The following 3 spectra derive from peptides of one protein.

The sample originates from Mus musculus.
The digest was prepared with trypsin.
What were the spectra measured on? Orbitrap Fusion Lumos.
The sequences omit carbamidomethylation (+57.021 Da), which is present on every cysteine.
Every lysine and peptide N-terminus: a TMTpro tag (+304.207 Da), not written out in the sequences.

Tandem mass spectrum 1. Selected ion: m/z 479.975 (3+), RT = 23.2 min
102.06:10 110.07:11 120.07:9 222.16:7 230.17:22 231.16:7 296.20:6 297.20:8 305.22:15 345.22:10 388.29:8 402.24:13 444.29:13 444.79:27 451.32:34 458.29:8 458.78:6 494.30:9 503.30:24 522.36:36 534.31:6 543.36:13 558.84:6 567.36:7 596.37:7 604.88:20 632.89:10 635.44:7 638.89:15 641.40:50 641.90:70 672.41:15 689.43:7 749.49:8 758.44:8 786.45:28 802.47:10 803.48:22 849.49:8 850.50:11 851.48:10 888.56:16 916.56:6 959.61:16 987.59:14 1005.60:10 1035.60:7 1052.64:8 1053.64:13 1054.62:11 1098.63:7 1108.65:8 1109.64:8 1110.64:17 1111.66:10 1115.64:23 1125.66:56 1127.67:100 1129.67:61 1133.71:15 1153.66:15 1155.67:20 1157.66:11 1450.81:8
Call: RVENIAK
Confidence: 99%
Fragment annotation: [(451.32, "y1"), (522.36, "y2"), (635.44, "y3"), (749.49, "y4"), (231.16, "b1 2+"), (689.43, "b3"), (345.22, "b3 2+"), (803.48, "b4"), (402.24, "b4 2+"), (916.56, "b5"), (458.78, "b5 2+"), (987.59, "b6"), (494.30, "b6 2+"), (959.61, "y6-H2O"), (543.36, "b2-NH3"), (672.41, "b3-NH3"), (786.45, "b4-NH3"), (102.06, "E immonium"), (305.22, "whole tag")]

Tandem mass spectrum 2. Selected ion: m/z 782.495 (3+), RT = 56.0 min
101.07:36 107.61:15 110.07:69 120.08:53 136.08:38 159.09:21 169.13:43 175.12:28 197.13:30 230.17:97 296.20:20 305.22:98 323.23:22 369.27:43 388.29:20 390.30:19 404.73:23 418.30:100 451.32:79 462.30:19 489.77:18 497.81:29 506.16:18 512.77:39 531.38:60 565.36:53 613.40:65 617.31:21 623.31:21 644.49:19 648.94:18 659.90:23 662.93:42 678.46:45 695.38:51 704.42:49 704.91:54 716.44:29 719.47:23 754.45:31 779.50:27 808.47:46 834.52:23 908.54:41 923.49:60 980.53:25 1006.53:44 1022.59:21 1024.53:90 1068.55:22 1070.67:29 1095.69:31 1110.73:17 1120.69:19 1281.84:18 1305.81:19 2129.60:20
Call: ILFKDVIETINK
Confidence: 99%
Fragment annotation: [(451.32, "y1"), (565.36, "y2"), (779.50, "y4"), (908.54, "y5"), (1120.69, "y7"), (418.30, "b1"), (531.38, "b2"), (678.46, "b3"), (613.40, "b5 2+"), (662.93, "b6 2+"), (719.47, "b7 2+"), (834.52, "b9 2+"), (390.30, "a1"), (120.08, "F immonium"), (305.22, "whole tag")]

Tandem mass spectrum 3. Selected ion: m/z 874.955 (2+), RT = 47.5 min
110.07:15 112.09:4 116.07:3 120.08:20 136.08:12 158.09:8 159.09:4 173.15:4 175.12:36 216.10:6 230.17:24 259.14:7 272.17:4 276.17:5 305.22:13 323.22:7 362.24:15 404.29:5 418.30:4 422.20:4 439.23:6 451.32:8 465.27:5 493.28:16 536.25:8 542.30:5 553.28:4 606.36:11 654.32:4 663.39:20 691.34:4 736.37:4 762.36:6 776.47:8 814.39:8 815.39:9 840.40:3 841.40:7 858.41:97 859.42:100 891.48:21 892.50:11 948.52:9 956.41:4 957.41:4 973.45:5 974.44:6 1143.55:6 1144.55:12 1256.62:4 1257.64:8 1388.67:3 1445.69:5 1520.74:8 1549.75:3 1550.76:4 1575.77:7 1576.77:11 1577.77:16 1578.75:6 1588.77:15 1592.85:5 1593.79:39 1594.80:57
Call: GMLGIDGFTNYTR
Confidence: 99%
Fragment annotation: [(175.12, "y1"), (276.17, "y2"), (439.23, "y3"), (553.28, "y4"), (654.32, "y5"), (858.41, "y7"), (973.45, "y8"), (1143.55, "y10"), (1256.62, "y11"), (362.24, "b1"), (493.28, "b2"), (606.36, "b3"), (663.39, "b4"), (776.47, "b5"), (948.52, "b7"), (158.09, "y1-NH3"), (259.14, "y2-NH3"), (422.20, "y3-NH3"), (536.25, "y4-NH3"), (840.40, "y7-H2O"), (956.41, "y8-NH3"), (216.10, "internal TN"), (112.09, "R-NH3 immonium"), (120.08, "F immonium"), (136.08, "Y immonium"), (305.22, "whole tag"), (859.42, "y7 isotope"), (957.41, "y8-NH3 isotope"), (974.44, "y8 isotope")]

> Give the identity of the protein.
1-phosphatidylinositol 4,5-bisphosphate phosphodiesterase eta-2 (Plch2, A2AP18).